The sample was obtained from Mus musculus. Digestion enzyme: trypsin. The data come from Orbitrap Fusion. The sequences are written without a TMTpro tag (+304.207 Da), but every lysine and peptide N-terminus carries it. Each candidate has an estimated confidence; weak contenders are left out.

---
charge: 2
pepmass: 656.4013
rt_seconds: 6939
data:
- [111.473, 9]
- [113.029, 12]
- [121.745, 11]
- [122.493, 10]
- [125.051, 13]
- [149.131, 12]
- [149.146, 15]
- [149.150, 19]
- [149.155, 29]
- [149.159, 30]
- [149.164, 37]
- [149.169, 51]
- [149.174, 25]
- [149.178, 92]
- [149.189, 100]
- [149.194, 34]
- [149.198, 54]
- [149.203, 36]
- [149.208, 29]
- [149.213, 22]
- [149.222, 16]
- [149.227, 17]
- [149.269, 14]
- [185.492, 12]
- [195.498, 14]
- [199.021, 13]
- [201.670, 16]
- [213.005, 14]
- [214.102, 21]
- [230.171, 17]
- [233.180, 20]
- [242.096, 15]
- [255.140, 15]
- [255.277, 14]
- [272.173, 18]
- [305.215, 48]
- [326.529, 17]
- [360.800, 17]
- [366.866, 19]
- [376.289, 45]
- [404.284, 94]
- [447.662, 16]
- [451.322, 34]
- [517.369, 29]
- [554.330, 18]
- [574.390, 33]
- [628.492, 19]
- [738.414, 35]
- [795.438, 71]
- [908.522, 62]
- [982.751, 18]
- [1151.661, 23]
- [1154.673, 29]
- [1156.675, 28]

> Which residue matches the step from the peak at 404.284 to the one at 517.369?
Taking the difference yields 113.085, in agreement with leucine or isoleucine (L/I), residue mass 113.084.

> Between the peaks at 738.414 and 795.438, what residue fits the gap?
They sit 57.024 apart, and that matches glycine (G) (residue mass 57.021).

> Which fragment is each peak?
451.322 = y1 +K, 554.330 = y2 +C, 738.414 = y4 +PS, 795.438 = y5 +G, 908.522 = y6 +L, 404.284 = b1 +V, 517.369 = b2 +L, 574.390 = b3 +G, 376.289 = a1, 305.215 = tag ion

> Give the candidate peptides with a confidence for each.
VLGPSCK
Match confidence: 95%

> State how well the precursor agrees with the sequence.
Referenced to the computed m/z of 656.4011, the error is +0.2 ppm.

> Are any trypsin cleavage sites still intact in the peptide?
Count: 0.

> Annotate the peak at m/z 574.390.
Ion b3 is the peak at m/z 574.390: the first 3 residues (VLG), charge 1+.